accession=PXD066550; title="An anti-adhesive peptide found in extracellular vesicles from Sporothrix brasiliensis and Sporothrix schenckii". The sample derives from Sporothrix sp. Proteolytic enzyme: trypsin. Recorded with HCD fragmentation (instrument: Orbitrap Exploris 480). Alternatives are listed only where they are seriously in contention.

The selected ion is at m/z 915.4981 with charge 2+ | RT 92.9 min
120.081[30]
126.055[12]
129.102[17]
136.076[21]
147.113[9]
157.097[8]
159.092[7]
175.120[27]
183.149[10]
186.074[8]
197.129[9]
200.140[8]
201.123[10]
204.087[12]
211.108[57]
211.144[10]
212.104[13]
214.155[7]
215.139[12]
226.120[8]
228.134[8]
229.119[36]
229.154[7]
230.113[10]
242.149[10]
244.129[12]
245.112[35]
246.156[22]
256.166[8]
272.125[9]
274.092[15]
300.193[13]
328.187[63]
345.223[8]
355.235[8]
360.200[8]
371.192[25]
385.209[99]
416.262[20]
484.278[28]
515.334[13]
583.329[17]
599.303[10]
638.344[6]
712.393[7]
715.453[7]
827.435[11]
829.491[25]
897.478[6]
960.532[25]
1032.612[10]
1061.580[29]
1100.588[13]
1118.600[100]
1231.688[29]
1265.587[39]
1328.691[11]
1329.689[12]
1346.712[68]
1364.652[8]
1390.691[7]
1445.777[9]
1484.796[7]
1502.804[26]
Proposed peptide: (+42.01)-SVVGVDLGTMNTVVAVAR (0.99)
Calculated monoisotopic mass: 1828.9717 Da
Precursor mass error: +5.4 ppm
Explained intensity: 70%
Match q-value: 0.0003
Neutral mass: 1828.982 Da
Order not fixed by the main ion series: S1-V2, T12-V13
What each peak is: 129.102 int. VG-CO, 157.097 int. VG, 175.120 y1, 201.123 a2, 211.108 b2-H2O, 229.119 b2, 242.149 int. AVA, 246.156 y2, 256.166 int. VVG, 272.125 int. GVD, 300.193 a3, 328.187 b3, 345.223 y3, 355.235 int. VVGV, 371.192 int. VGVD, 385.209 b4, 416.262 y4, 484.278 b5, 515.334 y5, 599.303 b6, 712.393 b7, 715.453 y7, 829.491 y8, 960.532 y9, 1061.580 y10, 1100.588 y11-H2O, 1118.600 y11, 1231.688 y12, 1328.691 y13-H2O, 1329.689 y13-NH3, 1346.712 y13, 1445.777 y14, 1484.796 y15-H2O, 1502.804 y15